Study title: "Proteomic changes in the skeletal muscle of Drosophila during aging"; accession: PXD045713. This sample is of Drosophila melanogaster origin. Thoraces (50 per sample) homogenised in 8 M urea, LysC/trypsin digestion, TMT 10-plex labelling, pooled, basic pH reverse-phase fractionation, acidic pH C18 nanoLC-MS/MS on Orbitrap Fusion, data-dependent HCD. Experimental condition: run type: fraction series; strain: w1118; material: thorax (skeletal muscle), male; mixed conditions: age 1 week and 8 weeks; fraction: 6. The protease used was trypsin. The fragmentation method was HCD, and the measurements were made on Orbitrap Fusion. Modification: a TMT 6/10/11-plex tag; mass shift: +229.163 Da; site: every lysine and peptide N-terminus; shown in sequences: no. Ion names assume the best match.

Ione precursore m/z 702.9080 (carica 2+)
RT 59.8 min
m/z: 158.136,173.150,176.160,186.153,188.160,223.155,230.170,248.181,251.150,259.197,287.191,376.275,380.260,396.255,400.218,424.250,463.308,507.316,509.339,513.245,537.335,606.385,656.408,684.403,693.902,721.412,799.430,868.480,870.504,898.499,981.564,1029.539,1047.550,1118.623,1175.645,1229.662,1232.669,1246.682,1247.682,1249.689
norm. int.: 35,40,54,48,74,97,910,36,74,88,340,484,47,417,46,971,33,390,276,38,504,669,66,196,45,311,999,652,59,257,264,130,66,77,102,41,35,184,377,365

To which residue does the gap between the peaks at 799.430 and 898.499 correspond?
Gap 99.069: valine (V), residue mass 99.068.

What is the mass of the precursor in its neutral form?
In daltons, 1403.801, from (m/z − 1.00728) × 2.

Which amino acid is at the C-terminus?
K = lysine.

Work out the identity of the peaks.
* 376.275 = y1 +K
* 507.316 = y2 +M
* 606.385 = y3 +V
* 721.412 = y4 +D
* 868.480 = y5 +F
* 981.564 = y6 +I
* 1118.623 = y7 +H
* 287.191 = b1 +G
* 424.250 = b2 +H
* 537.335 = b3 +I
* 684.403 = b4 +F
* 799.430 = b5 +D
* 400.218 = b5^2
* 898.499 = b6 +V
* 1029.539 = b7 +M
* 259.197 = a1
* 396.255 = a2
* 509.339 = a3
* 656.408 = a4
* 870.504 = a6
* 693.902 = precursor-H2O^2
* 223.155 = internal HI-CO
* 251.150 = internal HI
* 513.245 = internal HIFD
* 230.170 = cleaved tag

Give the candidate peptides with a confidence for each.
GHIFDVMK
P(correct): 0.99

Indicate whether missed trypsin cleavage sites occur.
Missed cleavages: none.

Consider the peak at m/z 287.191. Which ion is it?
The peak at m/z 287.191 belongs to b1, i.e. the first residue (G), charge 1+.

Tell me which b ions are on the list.
b1, b2, b3, b4, b5, b6 and b7.